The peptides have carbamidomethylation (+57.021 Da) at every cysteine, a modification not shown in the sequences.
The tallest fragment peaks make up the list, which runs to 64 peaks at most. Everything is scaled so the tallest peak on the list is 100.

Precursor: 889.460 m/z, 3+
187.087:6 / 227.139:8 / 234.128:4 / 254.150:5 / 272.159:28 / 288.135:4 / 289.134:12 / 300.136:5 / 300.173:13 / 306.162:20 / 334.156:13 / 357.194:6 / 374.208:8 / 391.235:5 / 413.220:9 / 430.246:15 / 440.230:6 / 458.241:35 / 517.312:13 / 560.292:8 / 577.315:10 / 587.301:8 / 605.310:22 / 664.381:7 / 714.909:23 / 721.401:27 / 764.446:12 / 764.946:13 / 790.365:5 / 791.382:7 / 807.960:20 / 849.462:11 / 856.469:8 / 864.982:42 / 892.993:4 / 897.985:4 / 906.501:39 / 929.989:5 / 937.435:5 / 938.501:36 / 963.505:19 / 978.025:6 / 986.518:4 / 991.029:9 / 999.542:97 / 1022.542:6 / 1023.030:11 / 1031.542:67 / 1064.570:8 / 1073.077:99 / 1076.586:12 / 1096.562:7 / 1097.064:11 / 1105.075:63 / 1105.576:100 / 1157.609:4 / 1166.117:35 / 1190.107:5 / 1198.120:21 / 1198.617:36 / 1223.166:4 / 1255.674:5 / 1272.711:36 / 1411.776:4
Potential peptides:
  TGLWFWM(ox)NSVRPVLNQGFGATIR, 0.99
PTMs: oxidation on M7
Calculated monoisotopic mass: 2665.3587 Da
Bonds covered: 15 of 22
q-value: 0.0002
Precursor neutral mass: 2665.358 Da
Order taken from the database: T1-L3, P12-V13, G19-R23
Peak labels:
187.087:6 [?] / 227.139:8 [?] / 234.128:4 [?] / 254.150:5 [b3-H2O] / 272.159:28 [b3] / 288.135:4 [?] / 289.134:12 [?] / 300.136:5 [?] / 300.173:13 [int. LW] / 306.162:20 [int. WF-CO] / 334.156:13 [int. WF] / 357.194:6 [int. GLW] / 374.208:8 [?] / 391.235:5 [?] / 413.220:9 [?] / 430.246:15 [a4] / 440.230:6 [b4-H2O] / 458.241:35 [b4] / 517.312:13 [y5] / 560.292:8 [?] / 577.315:10 [a5] / 587.301:8 [b5-H2O] / 605.310:22 [b5] / 664.381:7 [y6] / 714.909:23 [y13^2+] / 721.401:27 [y7] / 764.446:12 [y14^2+] / 764.946:13 [y14^2+ isotope] / 790.365:5 [?] / 791.382:7 [?] / 807.960:20 [y15^2+] / 849.462:11 [y8] / 856.469:8 [y16-NH3^2+] / 864.982:42 [y16^2+] / 892.993:4 [?] / 897.985:4 [?] / 906.501:39 [y17-CH4SO^2+] / 929.989:5 [y17-NH3^2+] / 937.435:5 [?] / 938.501:36 [y17^2+] / 963.505:19 [y9] / 978.025:6 [?] / 986.518:4 [?] / 991.029:9 [?] / 999.542:97 [y18-CH4SO^2+] / 1022.542:6 [y18-H2O^2+] / 1023.030:11 [y18-NH3^2+] / 1031.542:67 [y18^2+] / 1064.570:8 [?] / 1073.077:99 [y19-CH4SO^2+] / 1076.586:12 [y10] / 1096.562:7 [y19-NH3^2+] / 1097.064:11 [y19-NH3^2+ isotope] / 1105.075:63 [y19^2+] / 1105.576:100 [y19^2+ isotope] / 1157.609:4 [?] / 1166.117:35 [y20-CH4SO^2+] / 1190.107:5 [?] / 1198.120:21 [y20^2+] / 1198.617:36 [y20^2+ isotope] / 1223.166:4 [?] / 1255.674:5 [y12-NH3] / 1272.711:36 [y12] / 1411.776:4 [y13-NH3]

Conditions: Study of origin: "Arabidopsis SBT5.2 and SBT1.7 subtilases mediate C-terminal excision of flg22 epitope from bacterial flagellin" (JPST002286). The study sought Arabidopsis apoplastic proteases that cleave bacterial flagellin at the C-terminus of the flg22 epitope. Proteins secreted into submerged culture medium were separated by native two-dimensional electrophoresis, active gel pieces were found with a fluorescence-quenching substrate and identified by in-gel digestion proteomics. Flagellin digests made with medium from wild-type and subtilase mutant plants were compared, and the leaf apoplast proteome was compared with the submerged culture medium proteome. Sample conditions: organism: Arabidopsis thaliana; strain: Columbia; material: submerged culture medium; genotype: wild type; medium: B5 liquid medium with 1% sucrose; extract: Lys-C/trypsin digest. Peptides were produced with trypsin as the protease. The instrument was Q Exactive, and the fragmentation method was HCD.